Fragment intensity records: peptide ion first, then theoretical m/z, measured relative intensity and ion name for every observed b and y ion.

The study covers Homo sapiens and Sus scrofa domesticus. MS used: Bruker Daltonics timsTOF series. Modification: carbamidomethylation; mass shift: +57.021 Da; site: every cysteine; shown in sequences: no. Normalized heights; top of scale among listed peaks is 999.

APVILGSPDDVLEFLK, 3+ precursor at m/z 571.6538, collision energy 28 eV
536.308  999 [y4]
666.856  780 [y12^2+]
748.460  648 [y6]
551.355  614 [b6]
863.487  552 [y7]
538.287  517 [y9^2+]
649.392  517 [y5]
494.334  500 [b5]
407.265  403 [y3]
638.387  386 [b7]
850.467  298 [b9]
978.514  289 [y8]
260.197  237 [y2]
965.494  210 [b10]
821.459  79 [y15^2+]

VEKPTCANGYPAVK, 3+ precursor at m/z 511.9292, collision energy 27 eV
414.271  999 [y4]
490.237  657 [y9^2+]
634.356  506 [y6]
357.213  493 [b3]
748.399  486 [y7]
717.856  459 [y13^2+]
229.118  452 [b2]
246.181  410 [y2]
653.335  410 [y12^2+]
317.218  397 [y3]
715.344  390 [b6]
577.334  376 [y5]
1080.514  274 [y10]
555.314  260 [b5]
1177.567  240 [y11]
1288.599  185 [b12]
454.266  178 [b4]
819.436  75 [y8]

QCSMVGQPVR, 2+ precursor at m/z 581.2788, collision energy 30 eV
556.320  999 [y5]
655.389  733 [y6]
289.096  676 [b2]
499.299  539 [y4]
873.461  460 [y8]
371.240  446 [y3]
606.237  417 [b5]
376.129  402 [b3]
507.169  402 [b4]
786.429  367 [y7]
663.259  352 [b6]
1033.492  216 [y9]

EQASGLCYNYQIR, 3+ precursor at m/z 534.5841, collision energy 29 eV
508.735  999 [y7^2+]
746.314  724 [b7]
473.199  666 [b5]
856.431  624 [y6]
693.368  583 [y5]
579.325  500 [y4]
329.146  433 [b3]
416.262  391 [y3]
1016.462  391 [y7]
637.303  383 [y10^2+]
586.283  366 [b6]

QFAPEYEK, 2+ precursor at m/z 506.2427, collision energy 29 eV
665.314  999 [y5]
439.219  613 [y3]
568.261  390 [y4]
736.351  386 [y6]
347.171  313 [b3]
276.155  280 [y2]
736.330  276 [b6]
883.420  240 [y7]
276.134  195 [b2]

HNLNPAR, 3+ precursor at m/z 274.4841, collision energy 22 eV
343.209  999 [y3]
252.109  358 [b2]
365.193  227 [b3]
246.156  209 [y2]
457.252  111 [y4]
479.236  103 [b4]
229.130  69 [y4^2+]

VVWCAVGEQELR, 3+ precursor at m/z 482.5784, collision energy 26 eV
731.368  999 [y6]
772.381  480 [b7]
830.437  480 [y7]
901.474  431 [y8]
616.291  416 [b5]
545.304  360 [y4]
417.246  232 [y3]
674.347  208 [y5]
545.254  192 [b4]
715.360  184 [b6]

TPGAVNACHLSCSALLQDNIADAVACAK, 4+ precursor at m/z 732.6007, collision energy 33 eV
449.218  999 [y4]
734.350  939 [y7]
771.345  899 [b8]
713.814  719 [b14^2+]
770.356  553 [b15^2+]
826.898  553 [b16^2+]
256.129  539 [b3]
459.739  493 [y9^2+]
638.304  493 [y12^2+]
1005.462  460 [b19^2+]
548.286  453 [y5]
511.248  426 [b10^2+]
678.295  366 [b13^2+]
378.181  353 [y3]
403.197  353 [y8^2+]
611.315  353 [b7]
805.387  353 [y8]
619.323  333 [y6]
890.927  313 [b17^2+]
1032.514  293 [y10]
918.471  280 [y9]
948.441  273 [b18^2+]
426.235  240 [b5]
540.278  226 [b6]
1147.541  220 [y11]
1355.623  200 [b26^2+]
908.404  173 [b9]
1021.488  133 [b10]
327.166  60 [b4]

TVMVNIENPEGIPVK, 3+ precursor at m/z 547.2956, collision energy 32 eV
343.234  999 [y3]
513.340  643 [y5]
739.435  556 [y7]
370.221  543 [y7^2+]
545.275  425 [b5]
456.318  343 [y4]
787.402  300 [b7]
642.382  281 [y6]
658.359  281 [b6]
332.164  262 [b3]
853.478  162 [y8]
901.445  62 [b8]

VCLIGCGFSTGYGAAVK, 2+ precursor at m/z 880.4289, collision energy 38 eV
853.441  999 [y9]
907.416  818 [b8]
373.190  669 [b3]
486.274  611 [b4]
445.277  561 [y5]
608.340  454 [y6]
317.218  429 [y3]
1274.583  429 [y13]
260.106  396 [b2]
1000.510  371 [y10]
760.348  363 [b7]
1057.531  363 [y11]
1387.667  363 [y14]
665.362  330 [y7]
1217.562  206 [y12]